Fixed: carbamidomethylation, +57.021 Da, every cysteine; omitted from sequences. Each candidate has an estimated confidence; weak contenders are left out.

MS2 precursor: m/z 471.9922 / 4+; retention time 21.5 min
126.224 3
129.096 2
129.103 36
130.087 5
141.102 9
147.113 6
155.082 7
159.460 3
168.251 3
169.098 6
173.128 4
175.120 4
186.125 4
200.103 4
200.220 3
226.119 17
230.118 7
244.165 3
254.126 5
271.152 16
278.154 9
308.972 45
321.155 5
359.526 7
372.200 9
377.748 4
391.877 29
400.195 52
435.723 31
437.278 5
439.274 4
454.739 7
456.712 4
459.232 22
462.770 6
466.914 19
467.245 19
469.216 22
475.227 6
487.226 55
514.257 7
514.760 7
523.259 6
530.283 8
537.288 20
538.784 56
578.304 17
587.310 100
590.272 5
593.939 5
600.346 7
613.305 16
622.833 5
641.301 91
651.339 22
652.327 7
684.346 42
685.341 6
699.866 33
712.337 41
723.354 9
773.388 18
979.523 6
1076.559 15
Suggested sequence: RNESPGAPPAGKADKMMK
P(correct): 99%
Modified residues: none; Calculated monoisotopic mass: 1883.9346 Da; Error: +2.7 ppm; Protein: Regulator of G-protein signaling 3 (RGS3, P49796); Protein positions: 1041-1058; Stretches of unproven order: R1-N2, P9-A10, G11-K12, A13-D14, K15-M16
Ions assigned: 129.103 (y1-H2O+), 130.087 (y1-NH3+), 141.102 (int(AP-CO)), 147.113 (y1+), 155.082 (int(PG)), 169.098 (int(AP)), 186.125 (int(GK)), 226.119 (int(PGA)), 254.126 (b2-NH3+), 271.152 (b2+), 278.154 (y2+), 321.155 (b6++), 359.526 (y10+++), 372.200 (a3+), 391.877 (y11+++), 400.195 (b3+), 454.739 (y8++), 459.232 (a4+), 466.914 (y14+++), 467.245 (y14+++ isotope), 469.216 (b4-H2O+), 487.226 (b4+), 537.288 (y4+), 538.784 (y10++), 578.304 (y11-H2O++), 587.310 (y11++), 613.305 (a6+), 622.833 (y12++), 641.301 (b6+), 651.339 (y13++), 684.346 (a7+), 699.866 (y14++), 712.337 (b7+), 723.354 (y6+), 1076.559 (y10+)

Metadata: Species: Homo sapiens. The proteins were cleaved with trypsin. Method used for fragmentation: HCD.